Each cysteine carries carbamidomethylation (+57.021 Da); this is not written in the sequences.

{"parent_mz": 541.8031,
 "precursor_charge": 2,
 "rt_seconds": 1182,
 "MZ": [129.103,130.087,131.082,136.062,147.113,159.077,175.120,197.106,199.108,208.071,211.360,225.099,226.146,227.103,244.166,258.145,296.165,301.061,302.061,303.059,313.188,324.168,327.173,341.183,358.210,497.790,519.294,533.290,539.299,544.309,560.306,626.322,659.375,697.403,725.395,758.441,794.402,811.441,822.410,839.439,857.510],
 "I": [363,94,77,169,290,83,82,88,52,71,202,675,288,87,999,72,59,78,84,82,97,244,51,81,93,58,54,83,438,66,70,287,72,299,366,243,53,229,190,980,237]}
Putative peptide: RLGPDSVNPK (very high)
Modifications: none
Theoretical neutral mass: 1081.5880 Da
Matched intensity: 59%
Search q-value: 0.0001
Species: Brucella abortus
Observed mass: 1081.592 Da
What each peak is: 129.103 is y(1)-H2O; 130.087 is y(1)-NH3; 147.113 is y(1); 244.166 is y(2); 341.183 is y(3)-NH3; 358.210 is y(3); 533.290 is prec-NH3(2+); 539.299 is b(5); 544.309 is y(5); 626.322 is b(6); 697.403 is a(7); 725.395 is b(7); 811.441 is a(8); 822.410 is b(8)-NH3; 839.439 is b(8)

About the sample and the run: Sample source (organism): Brucella abortus. Sample conditions: strain: 104-M; material: cells. The peptides result from digestion with trypsin. What were the spectra measured on? Q Exactive.